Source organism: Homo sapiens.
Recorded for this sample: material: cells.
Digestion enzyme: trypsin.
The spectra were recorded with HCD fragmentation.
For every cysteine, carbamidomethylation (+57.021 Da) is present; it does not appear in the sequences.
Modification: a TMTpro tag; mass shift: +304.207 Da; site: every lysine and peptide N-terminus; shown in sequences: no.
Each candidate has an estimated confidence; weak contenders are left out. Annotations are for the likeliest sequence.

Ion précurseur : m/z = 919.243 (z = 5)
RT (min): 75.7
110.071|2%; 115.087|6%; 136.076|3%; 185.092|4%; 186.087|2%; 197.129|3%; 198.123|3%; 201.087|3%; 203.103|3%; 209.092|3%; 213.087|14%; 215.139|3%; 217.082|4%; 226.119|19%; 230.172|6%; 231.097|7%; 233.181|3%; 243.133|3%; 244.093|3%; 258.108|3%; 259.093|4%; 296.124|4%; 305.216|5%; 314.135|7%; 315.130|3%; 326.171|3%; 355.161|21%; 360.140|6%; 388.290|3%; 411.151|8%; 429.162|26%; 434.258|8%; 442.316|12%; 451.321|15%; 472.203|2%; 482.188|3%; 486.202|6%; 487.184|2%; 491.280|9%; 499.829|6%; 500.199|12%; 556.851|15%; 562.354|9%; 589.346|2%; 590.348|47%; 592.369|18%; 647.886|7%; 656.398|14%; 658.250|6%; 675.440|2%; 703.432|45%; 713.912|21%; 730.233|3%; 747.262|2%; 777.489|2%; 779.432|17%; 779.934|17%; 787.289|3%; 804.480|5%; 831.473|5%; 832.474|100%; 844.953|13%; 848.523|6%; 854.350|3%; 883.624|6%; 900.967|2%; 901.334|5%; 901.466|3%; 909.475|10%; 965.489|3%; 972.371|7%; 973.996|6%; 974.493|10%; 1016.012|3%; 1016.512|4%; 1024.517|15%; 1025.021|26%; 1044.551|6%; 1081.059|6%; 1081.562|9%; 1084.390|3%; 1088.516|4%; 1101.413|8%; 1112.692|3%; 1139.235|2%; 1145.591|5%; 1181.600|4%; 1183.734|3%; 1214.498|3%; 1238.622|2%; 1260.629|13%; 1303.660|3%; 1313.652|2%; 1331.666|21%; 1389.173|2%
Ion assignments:
451.321 y1 +K
883.624 y2 +K
442.316 y2^2+
499.829 y3^2+ +D
1112.692 y4 +N
556.851 y4^2+
1183.734 y5 +A
592.369 y5^2+
656.398 y6^2+ +Q
713.912 y7^2+ +D
779.432 y8^2+ +M
844.953 y9^2+ +M
909.475 y10^2+ +E
973.996 y11^2+ +E
1024.517 y12^2+ +T
1081.059 y13^2+ +I
434.258 b1 +E
491.280 b2 +G
590.348 b3 +V
703.432 b4 +I
832.474 b5 +E
1044.551 b7 +PD
1260.629 b9 +TD
1331.666 b10 +A
647.886 y6-NH3^2+
900.967 y10-NH3^2+
965.489 y11-NH3^2+
1016.012 y12-NH3^2+
1313.652 b10-H2O
562.354 a3
675.440 a4
804.480 a5
185.092 int(PD-CO)
186.087 int(NA)
197.129 int(IT-H2O)
198.123 int(PQ-CO)
201.087 int(AE)
203.103 int(TE-CO)
213.087 int(PD)
215.139 int(IT)
217.082 int(DT)
226.119 int(PQ)
231.097 int(TE)
243.133 int(IE)
244.093 int(EN)
258.108 int(QE)
259.093 int(EE)
296.124 int(PDT-H2O)
314.135 int(PDT)
315.130 int(ENA)
355.161 int(PQE)
360.140 int(TEE)
429.162 int(PDTD)
486.202 int(PQEM)
500.199 int(PDTDA)
658.250 int(PQEMGD)
305.216 whole tag
779.934 y8^2+ M+1
901.466 y10-NH3^2+ M+1
974.493 y11^2+ M+1
1016.512 y12-NH3^2+ M+1
1025.021 y12^2+ M+1
1081.562 y13^2+ M+1
Putative peptide: EGVIEPDTDAPQEMGDENAEITEEMMDQANDKK (99%)
Elemental formula: C172[13C]21H310N42[15N]6O73S3 | Monoisotopic mass: 4591.1710 Da | Intensity explained: 86% | Backbone bonds with an ion: 21 of 32 | From protein: Hsc70-interacting protein (ST13, P50502) | Protein positions: 86-118 | Measured neutral mass: 4591.179 Da | Stretches of unproven order: P6-D7, T8-D9, P11-E20